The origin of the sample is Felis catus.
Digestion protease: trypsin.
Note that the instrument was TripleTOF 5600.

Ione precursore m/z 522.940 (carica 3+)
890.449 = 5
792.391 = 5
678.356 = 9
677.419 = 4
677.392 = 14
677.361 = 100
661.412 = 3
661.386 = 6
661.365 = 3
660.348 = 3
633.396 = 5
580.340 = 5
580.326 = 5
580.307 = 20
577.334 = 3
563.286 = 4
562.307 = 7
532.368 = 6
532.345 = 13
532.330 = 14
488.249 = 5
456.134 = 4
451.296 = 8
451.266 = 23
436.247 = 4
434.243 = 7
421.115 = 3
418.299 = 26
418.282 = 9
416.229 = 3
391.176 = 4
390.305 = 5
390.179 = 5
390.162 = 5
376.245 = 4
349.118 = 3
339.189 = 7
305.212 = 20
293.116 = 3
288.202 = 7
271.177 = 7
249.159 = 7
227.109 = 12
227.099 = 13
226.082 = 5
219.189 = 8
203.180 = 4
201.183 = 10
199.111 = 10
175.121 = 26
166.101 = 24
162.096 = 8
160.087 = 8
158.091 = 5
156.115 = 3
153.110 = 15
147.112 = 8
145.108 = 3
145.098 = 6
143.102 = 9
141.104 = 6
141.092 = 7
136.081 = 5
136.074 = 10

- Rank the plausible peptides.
  [+304.2054]-INENDPEYIR
Reliability: 99%

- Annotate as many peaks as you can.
    136.074 immonium Y
  158.091 y1-NH3
  175.121 y1
  271.177 y2-NH3
  288.202 y2
  293.116 int(EY)
  305.212 tag ion
  339.189 y5 2+
  390.305 a1
  418.299 b1
  434.243 y3-NH3
  451.266 y3
  532.345 b2
  562.307 y4-H2O
  563.286 y4-NH3
  580.307 y4
  633.396 a3
  660.348 y5-NH3
  661.386 b3
  677.361 y5
  792.391 y6
  890.449 b5

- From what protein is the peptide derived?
  Class II aldolase/adducin N-terminal domain-containing protein (ADD3, A0ABI7W459), residues 28 to 37.

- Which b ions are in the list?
  b1, b2, b3 and b5.

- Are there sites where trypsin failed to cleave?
  No, none.